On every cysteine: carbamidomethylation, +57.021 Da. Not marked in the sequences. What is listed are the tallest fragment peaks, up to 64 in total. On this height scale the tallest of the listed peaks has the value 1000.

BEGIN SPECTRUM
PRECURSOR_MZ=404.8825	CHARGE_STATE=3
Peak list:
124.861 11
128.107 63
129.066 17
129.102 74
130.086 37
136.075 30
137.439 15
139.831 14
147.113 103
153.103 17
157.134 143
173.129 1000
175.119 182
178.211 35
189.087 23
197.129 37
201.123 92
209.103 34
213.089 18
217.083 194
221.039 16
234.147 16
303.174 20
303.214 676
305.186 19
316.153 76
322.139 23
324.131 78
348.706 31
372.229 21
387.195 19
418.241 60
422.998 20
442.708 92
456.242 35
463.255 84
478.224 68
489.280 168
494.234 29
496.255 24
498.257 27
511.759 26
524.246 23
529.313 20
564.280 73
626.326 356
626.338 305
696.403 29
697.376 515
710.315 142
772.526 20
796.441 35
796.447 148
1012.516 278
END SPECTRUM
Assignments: 175.119 (y1) | 303.214 (y2) | 418.241 (y3) | 489.280 (y4) | 626.338 (y5) | 697.376 (y6) | 796.441 (y7) | 456.242 (y8 2+) | 1012.516 (y9) | 201.123 (b2) | 498.257 (b5-H2O) | 173.129 (a2) | 189.087 (int TD-CO) | 209.103 (int AH) | 217.083 (int TD) | 316.153 (int TDV) | 324.131 (int HAD)
Match: SITDVAHADKR [near certain]
Modifications: none; Elemental formula: C50H85N17O18; Monoisotopic mass: 1211.6258 Da; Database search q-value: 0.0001; Neutral mass: 1211.626 Da; Residues whose order the peaks leave open: S1-I2

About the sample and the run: The study covers Spodoptera frugiperda and Trichoplusia ni. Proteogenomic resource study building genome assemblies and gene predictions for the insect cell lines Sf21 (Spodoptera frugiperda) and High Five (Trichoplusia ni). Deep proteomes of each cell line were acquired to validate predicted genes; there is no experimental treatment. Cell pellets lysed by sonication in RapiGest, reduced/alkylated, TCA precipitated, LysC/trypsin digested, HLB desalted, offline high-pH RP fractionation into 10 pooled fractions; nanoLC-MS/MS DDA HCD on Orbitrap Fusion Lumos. Recorded for this sample: strain: High Five; material: cells; extract: tryptic peptides, high pH reversed-phase prefractionated; method: MaxQuant Andromeda peak list, HCD FTMS. The protein sample was treated with trypsin for digestion. Fragment m/z values are singly charged equivalents where a charge could be assigned, and as recorded otherwise.